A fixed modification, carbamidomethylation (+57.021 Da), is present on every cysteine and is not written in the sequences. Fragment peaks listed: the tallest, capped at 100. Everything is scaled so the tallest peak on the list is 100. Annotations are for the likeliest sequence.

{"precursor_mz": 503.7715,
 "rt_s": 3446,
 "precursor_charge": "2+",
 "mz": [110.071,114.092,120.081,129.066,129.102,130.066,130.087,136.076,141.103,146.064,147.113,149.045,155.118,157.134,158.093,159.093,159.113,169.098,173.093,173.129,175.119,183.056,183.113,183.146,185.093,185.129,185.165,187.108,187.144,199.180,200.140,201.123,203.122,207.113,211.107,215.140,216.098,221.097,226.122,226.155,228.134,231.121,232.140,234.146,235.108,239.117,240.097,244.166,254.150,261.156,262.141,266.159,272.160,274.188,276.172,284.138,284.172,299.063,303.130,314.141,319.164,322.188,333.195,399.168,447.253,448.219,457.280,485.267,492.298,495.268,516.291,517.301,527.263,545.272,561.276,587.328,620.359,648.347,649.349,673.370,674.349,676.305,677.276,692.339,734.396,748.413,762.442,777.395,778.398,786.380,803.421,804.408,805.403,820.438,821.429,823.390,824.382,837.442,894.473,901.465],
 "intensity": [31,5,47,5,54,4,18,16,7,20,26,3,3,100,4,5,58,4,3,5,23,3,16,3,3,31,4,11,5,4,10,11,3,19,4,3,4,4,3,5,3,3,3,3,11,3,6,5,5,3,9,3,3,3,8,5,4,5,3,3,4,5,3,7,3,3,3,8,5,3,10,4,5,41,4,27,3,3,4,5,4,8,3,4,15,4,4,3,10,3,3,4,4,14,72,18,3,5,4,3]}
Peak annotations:
  120.081 immonium F
  129.102 y(1)-H2O
  130.087 y(1)-NH3
  147.113 y(1)
  159.093 immonium W
  159.113 a(2)
  169.098 b(2)-H2O
  187.108 b(2)
  262.141 y(2)
  399.168 internal PWD
  448.219 y(3)
  527.263 y(4)-H2O
  545.272 y(4)
  673.370 y(5)
  820.438 y(6)
Suggested sequence: SVFKPWDK
P(correct): 0.98
Alternatives: -
Mods: none
Chemical formula: C49H71N11O12
Calculated monoisotopic mass: 1005.5284 Da
Error: +0.1 ppm
Matched intensity: 30%
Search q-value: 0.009

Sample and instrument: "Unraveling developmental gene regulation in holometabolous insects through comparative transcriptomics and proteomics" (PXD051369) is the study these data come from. This sample is of Bombyx mori origin. The sample: material: whole animal; time: egg, freshly laid (white); stage: egg. enzyme=trypsin. Precursors were fragmented using HCD; instrument: Orbitrap Exploris 480.